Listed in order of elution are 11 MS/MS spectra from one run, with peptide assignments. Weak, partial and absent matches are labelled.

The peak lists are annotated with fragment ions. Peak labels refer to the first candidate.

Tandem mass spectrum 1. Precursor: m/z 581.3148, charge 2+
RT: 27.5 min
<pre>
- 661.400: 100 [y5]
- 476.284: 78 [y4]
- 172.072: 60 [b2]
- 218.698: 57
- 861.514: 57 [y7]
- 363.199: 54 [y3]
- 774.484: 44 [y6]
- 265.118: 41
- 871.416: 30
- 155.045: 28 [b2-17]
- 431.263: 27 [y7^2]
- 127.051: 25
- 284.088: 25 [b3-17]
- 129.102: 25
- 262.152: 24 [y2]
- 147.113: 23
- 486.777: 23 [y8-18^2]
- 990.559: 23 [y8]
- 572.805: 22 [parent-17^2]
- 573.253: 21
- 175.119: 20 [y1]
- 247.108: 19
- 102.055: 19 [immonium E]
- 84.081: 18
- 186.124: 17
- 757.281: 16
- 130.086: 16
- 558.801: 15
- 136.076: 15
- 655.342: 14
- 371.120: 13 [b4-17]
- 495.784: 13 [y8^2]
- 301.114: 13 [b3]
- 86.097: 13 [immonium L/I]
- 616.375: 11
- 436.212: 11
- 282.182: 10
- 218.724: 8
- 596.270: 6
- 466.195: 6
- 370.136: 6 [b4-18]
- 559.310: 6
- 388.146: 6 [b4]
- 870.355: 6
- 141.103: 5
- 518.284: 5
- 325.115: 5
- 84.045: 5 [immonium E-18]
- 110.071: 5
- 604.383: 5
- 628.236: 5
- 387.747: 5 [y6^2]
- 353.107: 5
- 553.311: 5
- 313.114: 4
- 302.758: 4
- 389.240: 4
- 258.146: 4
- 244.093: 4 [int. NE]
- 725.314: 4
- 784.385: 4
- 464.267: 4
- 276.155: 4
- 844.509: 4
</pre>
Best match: GNESLK(cam)ITSR [likely, 75%]

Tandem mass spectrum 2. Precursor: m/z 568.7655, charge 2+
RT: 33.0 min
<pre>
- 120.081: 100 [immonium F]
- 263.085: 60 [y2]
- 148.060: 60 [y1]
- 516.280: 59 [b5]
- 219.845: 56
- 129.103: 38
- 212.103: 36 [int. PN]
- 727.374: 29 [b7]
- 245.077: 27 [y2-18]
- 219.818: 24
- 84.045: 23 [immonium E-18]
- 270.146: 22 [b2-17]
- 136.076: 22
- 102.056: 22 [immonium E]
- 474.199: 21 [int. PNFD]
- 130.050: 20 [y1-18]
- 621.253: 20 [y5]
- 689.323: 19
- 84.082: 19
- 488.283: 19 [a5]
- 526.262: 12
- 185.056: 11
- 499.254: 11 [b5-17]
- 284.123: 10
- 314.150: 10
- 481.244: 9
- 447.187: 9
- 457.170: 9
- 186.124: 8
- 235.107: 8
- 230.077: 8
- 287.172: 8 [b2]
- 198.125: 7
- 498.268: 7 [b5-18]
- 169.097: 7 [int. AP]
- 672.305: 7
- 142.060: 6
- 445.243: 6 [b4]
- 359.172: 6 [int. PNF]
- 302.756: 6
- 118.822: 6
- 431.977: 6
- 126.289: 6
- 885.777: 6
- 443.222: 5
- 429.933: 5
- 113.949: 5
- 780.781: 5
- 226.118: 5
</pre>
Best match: TK(cam)SAAPNFDE [likely, 70%]

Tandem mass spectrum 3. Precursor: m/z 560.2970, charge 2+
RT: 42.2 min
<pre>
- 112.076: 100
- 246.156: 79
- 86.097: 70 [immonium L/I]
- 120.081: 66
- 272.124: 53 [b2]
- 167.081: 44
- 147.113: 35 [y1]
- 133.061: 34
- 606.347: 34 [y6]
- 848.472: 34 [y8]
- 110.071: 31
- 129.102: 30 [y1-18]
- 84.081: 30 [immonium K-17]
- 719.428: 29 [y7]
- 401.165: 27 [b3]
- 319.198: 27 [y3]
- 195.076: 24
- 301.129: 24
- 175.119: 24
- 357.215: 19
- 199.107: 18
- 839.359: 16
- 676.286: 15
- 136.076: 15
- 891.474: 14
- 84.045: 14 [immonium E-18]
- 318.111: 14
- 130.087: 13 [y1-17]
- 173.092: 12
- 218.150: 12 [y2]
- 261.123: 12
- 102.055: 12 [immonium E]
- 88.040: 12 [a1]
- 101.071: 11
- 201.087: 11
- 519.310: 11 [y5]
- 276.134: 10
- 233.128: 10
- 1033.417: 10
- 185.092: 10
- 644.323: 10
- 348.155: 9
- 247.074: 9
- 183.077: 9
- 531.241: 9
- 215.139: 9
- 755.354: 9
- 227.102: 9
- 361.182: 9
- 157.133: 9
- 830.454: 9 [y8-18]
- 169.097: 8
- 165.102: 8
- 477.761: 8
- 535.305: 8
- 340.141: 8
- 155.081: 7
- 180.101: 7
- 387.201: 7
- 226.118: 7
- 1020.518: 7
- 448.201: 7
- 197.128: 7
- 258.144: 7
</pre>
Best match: DK(fo)ELSSITAK [likely, 80%]; (fo)-DKELSSITAK [long shot, 5%]
Positional isomers that this scan does not fully resolve.

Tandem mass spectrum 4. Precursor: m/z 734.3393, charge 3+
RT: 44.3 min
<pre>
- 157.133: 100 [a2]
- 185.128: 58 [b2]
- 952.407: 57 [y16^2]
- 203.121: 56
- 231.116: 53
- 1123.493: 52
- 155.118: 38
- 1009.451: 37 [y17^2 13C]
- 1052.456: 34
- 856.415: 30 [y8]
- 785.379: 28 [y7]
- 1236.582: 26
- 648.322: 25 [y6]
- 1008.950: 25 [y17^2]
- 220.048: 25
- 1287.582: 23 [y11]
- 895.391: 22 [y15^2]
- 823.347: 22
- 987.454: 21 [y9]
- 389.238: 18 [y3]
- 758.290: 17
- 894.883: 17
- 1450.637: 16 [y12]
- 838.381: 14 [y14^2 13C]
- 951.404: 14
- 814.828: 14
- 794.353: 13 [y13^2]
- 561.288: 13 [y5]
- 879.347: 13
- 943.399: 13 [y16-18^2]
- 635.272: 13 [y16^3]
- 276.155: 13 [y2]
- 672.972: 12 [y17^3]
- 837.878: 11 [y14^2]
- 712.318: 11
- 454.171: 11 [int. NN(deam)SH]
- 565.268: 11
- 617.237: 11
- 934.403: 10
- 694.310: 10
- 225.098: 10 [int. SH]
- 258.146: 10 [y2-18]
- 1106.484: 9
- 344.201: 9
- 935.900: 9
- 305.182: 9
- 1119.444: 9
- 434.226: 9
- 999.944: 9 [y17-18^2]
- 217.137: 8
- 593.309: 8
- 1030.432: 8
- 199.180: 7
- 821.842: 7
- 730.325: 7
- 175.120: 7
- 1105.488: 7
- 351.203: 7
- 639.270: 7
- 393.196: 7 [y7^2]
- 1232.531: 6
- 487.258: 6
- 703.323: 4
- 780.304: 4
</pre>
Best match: ALLNN(deam)SHYYHMAHSGDLEK [toss-up, 55%]; ALLN(deam)NSHYYHMAHSGDLEK [toss-up, 45%]
Positional isomers that this scan does not fully resolve.

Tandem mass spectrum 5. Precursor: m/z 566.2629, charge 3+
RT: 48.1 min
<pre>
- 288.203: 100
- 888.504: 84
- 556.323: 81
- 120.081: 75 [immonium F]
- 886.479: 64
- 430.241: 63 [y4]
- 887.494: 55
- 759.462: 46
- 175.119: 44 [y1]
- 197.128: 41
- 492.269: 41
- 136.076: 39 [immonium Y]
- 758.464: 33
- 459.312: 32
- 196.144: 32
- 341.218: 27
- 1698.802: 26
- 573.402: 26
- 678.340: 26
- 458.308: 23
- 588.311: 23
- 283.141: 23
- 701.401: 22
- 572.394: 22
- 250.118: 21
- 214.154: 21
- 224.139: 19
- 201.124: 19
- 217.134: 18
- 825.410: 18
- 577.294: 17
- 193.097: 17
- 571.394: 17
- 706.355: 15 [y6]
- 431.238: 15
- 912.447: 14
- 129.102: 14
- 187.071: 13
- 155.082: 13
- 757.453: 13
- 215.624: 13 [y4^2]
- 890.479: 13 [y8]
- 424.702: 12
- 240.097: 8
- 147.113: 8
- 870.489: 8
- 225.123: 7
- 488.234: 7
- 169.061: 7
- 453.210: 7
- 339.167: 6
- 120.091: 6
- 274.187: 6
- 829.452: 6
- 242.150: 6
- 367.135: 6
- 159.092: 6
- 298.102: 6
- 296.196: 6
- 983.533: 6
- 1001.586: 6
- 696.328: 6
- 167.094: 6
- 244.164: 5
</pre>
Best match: (cam)-NYGDHYAIFEPGTR [long shot, 30%]; NYGDH(cam)YAIFEPGTR [long shot, 10%]
Positional isomers that this scan does not fully resolve.

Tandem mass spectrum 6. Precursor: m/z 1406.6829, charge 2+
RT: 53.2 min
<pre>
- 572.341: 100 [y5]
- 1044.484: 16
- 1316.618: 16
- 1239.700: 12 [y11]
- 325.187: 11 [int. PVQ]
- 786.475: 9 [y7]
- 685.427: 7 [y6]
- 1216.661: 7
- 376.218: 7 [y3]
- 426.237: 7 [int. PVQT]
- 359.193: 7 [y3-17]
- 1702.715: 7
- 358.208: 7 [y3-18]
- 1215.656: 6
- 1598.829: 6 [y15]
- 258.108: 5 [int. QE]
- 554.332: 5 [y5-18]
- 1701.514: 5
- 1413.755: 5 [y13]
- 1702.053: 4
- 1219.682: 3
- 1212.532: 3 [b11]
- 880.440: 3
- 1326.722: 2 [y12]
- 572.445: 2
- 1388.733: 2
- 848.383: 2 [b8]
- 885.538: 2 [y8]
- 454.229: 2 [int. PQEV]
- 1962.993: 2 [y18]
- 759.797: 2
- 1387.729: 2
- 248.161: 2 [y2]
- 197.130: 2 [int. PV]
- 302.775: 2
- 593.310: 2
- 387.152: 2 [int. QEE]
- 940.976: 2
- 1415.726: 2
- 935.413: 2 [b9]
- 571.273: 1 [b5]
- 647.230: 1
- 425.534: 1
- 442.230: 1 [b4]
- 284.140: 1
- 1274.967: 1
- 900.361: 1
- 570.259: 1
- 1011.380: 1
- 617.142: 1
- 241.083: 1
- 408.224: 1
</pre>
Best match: AIQEEGGYSNYGQSSPQEVTIPVQTK isolated at M+2 [near certain, 99%]
Matched intensity: 69% | Bonds covered: 14 of 25 | Stretches of unproven order: A1-E4, G6-Y8, N10-Y11, G12-Q13, P16-E18, P22-V23, T25-K26

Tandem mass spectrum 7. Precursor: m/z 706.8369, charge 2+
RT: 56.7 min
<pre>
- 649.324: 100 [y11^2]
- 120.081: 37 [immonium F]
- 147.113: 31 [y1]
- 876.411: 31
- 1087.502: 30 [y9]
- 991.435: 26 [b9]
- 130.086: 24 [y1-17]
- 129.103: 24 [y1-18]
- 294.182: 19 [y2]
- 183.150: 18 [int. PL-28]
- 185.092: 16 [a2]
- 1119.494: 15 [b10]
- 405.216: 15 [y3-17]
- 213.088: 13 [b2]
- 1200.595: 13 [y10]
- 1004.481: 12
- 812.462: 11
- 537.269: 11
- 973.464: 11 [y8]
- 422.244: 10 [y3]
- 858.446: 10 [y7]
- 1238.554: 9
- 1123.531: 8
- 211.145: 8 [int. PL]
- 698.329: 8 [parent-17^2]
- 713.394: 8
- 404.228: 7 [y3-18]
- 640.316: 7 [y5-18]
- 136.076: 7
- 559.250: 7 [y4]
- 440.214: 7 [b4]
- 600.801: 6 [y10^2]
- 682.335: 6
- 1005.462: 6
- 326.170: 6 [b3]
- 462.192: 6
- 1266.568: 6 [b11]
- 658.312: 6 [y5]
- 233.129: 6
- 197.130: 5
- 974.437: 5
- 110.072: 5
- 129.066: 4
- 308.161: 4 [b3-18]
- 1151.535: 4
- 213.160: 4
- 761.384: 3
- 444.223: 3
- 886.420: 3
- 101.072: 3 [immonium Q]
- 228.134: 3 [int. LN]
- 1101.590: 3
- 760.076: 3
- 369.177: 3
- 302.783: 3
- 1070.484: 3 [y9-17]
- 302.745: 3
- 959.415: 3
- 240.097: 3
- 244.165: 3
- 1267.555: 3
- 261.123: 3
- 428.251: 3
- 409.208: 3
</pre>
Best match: DPLNDTVVDQFK and a sodium ion in place of a proton (+21.982 Da), position not fixed by the fragments [very likely, 90%]

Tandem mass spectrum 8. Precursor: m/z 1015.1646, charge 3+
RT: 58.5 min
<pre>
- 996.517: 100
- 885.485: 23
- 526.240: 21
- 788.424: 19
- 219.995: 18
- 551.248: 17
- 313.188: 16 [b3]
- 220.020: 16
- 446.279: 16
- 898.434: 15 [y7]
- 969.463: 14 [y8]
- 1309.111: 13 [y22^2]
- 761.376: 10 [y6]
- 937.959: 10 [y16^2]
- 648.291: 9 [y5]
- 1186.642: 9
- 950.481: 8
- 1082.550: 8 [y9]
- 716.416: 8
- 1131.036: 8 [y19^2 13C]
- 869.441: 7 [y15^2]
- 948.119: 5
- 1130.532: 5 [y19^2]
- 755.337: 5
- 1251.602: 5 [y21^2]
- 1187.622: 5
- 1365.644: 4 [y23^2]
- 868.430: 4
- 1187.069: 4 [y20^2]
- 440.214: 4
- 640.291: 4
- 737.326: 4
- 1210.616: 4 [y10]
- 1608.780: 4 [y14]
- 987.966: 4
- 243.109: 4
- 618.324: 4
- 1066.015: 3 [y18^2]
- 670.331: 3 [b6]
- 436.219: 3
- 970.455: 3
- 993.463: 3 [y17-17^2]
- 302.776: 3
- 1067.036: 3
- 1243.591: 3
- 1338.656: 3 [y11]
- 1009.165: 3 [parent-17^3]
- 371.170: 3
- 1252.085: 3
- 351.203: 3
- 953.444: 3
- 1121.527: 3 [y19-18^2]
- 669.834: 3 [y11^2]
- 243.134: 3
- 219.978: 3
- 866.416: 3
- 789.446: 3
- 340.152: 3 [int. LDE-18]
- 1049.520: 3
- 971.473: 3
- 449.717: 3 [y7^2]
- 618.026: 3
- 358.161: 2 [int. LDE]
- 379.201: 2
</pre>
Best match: LAQLDELEQQHEAAQQQLAHLC(cam)QNAR isolated at M+1 [near certain, 99%]
Matched intensity: 33% | Bonds covered: 16 of 25 | Stretches of unproven order: L1-Q3, A13-Q15, C22-R26

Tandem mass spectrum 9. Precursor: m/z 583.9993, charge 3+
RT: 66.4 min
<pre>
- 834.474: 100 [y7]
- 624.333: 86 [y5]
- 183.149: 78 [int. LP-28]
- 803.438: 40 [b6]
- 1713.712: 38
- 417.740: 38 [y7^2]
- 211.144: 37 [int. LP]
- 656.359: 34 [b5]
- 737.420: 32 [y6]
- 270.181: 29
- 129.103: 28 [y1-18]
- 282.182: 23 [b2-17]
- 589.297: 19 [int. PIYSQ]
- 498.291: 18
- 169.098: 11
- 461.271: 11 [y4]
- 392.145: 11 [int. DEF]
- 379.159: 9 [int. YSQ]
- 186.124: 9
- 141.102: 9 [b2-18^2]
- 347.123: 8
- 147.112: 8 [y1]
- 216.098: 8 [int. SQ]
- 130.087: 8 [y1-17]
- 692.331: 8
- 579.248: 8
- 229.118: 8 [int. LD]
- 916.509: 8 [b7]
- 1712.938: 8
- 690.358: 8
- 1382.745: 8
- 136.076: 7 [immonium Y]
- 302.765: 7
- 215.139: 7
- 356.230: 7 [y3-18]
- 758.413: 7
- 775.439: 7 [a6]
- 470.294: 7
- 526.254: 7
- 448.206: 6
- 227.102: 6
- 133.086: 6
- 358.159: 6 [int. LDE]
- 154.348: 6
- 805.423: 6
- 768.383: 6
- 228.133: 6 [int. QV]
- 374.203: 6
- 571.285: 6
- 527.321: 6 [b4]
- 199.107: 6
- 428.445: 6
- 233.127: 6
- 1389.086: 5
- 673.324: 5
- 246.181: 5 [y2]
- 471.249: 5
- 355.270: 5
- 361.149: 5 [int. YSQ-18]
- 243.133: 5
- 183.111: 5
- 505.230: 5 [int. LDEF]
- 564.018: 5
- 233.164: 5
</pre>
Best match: IK(cam)LDEFLPIYSQVK [toss-up, 55%]; IKLDE(cam)FLPIYSQVK [long shot, 10%]; (cam)-IKLDEFLPIYSQVK [long shot, 10%]
Positional isomers that this scan does not fully resolve.

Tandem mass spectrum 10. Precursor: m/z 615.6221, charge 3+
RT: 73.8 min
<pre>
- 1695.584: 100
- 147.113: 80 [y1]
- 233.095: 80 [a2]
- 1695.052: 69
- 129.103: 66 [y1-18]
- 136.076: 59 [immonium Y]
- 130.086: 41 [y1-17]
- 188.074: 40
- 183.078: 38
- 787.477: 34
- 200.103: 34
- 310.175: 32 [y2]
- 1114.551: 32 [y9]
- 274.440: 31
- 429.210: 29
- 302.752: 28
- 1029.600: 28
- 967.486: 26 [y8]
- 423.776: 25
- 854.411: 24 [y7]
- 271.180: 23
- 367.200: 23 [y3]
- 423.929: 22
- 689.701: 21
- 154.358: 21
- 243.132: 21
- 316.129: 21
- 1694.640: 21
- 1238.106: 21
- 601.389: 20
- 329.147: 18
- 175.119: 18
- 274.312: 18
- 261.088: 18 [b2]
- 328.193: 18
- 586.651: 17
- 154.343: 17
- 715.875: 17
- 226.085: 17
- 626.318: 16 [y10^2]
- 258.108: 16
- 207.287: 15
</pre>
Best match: MENFAHFIMNEIGYK isolated at M+1 [near certain, 98%]
Matched intensity: 38% | Bonds covered: 8 of 14 | Stretches of unproven order: M1-E2, N3-A5, M9-I12

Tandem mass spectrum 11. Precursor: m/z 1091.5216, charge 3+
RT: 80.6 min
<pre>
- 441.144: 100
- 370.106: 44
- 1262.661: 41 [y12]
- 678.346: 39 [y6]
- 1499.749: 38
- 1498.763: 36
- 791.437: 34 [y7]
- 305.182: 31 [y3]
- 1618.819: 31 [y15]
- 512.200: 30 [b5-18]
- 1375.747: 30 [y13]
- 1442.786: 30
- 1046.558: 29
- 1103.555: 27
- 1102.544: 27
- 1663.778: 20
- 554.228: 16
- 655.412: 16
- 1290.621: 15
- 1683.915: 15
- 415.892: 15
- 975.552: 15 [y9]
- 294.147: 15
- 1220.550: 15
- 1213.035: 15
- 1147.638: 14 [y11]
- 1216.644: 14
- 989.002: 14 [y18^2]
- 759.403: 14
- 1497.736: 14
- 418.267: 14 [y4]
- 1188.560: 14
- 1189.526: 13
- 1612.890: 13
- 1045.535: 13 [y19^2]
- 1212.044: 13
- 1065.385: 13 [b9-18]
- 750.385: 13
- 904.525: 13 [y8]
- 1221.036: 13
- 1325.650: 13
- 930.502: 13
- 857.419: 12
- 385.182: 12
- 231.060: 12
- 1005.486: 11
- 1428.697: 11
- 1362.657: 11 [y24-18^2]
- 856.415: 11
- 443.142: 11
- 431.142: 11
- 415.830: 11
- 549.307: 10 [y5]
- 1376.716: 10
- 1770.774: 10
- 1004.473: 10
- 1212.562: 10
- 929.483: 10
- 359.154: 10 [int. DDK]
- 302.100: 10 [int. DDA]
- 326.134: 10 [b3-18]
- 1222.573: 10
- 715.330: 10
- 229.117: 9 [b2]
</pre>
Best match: EVDDAYDQM(ox)VIDDKN(deam)QIDTAALIEMLTGK isolated at M+1 [likely, 70%]; EVDDAYDQM(ox)VIDDKNQ(deam)IDTAALIEMLTGK isolated at M+1 [long shot, 15%]; EVDDAYDQM(ox)VIDDKNQIDTAALIEMLTGK isolated at M+2 [long shot, 5%]
Either deamidation, or the instrument picked a heavier isotope.

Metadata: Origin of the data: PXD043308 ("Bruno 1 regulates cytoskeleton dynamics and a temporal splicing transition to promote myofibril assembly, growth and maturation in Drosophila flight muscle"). The sample was sourced from Drosophila melanogaster. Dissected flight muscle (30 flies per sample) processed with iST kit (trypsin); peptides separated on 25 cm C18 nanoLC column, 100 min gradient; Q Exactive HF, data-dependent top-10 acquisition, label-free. Protease used: trypsin. Spectra were acquired by HCD fragmentation; the instrument was Q Exactive HF.